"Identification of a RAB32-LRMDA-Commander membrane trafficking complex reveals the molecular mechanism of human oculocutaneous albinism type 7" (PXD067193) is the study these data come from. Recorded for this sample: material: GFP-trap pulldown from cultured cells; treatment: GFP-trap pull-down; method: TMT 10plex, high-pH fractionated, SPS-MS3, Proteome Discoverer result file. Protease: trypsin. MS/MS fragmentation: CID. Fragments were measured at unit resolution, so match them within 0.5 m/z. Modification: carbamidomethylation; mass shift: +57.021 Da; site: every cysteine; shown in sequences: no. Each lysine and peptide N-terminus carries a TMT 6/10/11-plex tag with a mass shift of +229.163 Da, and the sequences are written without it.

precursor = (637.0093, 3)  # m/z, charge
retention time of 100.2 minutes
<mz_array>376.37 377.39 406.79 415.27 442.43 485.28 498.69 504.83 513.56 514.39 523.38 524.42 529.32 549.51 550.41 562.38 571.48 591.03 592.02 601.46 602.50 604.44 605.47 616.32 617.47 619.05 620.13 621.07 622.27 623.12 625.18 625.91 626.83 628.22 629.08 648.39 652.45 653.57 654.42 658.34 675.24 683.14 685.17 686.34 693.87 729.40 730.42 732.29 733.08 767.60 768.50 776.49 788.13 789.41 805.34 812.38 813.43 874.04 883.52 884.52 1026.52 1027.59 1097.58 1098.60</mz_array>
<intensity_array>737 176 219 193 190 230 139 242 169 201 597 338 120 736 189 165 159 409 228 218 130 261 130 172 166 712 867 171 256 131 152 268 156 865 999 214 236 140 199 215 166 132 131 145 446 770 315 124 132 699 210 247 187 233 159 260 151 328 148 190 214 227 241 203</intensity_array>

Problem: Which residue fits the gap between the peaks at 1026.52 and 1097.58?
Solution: Gap 71.06: alanine (A), residue mass 71.04.

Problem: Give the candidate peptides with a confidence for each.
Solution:
1. EQEIPSLACEFK | 99%

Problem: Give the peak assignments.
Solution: b4 729.40, y1 376.37, b8^2 549.51, b11^2 767.60, y2 523.38, b10^2 693.87, y8^2 591.03, b4 iso1 730.42, y4 812.38, b8 1097.58, y3 652.45, b7 1026.52, b8 iso1 1098.60, y5^2 442.43, y1 iso1 377.39, b3 616.32, y4 iso1 813.43, y5 883.52

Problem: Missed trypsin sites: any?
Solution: Zero.

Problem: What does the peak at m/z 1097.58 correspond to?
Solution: The peak at m/z 1097.58 is b8: the first 8 residues (EQEIPSLA), charge 1+.

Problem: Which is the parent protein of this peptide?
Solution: Ectopic P granules protein 5 homolog (EPG5, Q9HCE0), residues 45 to 56.